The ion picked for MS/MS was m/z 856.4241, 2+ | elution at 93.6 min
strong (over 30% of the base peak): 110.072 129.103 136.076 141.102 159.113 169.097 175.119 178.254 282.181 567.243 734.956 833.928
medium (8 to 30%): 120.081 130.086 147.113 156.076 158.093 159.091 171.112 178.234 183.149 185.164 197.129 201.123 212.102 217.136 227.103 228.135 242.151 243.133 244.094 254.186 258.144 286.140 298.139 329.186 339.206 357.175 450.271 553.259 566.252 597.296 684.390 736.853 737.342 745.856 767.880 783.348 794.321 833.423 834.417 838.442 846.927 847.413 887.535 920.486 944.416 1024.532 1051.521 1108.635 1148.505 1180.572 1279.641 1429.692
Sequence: SVDTDGLSVLTAYADGK
How sure: tentative
Runners-up: FGVEVEMSTPTVPYR - speculative
More than one sequence is compatible with the scan.
Annotated peaks (best match):
| m/z | ion |
|---|---|
| 129.103 | y1-H2O+ |
| 130.086 | y1-NH3+ |
| 136.076 | imm(Y) |
| 147.113 | y1+ |
| 159.113 | a2+ |
| 169.097 | b2-H2O+ |
| 553.259 | y5+ |
| 838.442 | y8+ |
| 847.413 | prec-H2O++ |
| 920.486 | y9-NH3+ |
| 1024.532 | y10+ |

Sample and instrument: The sample was sourced from Moorella thermoacetica ATCC 39073. Sample conditions: strain: ATCC 39073. Digestion: trypsin. Recorded with HCD fragmentation (instrument: Orbitrap Fusion Lumos).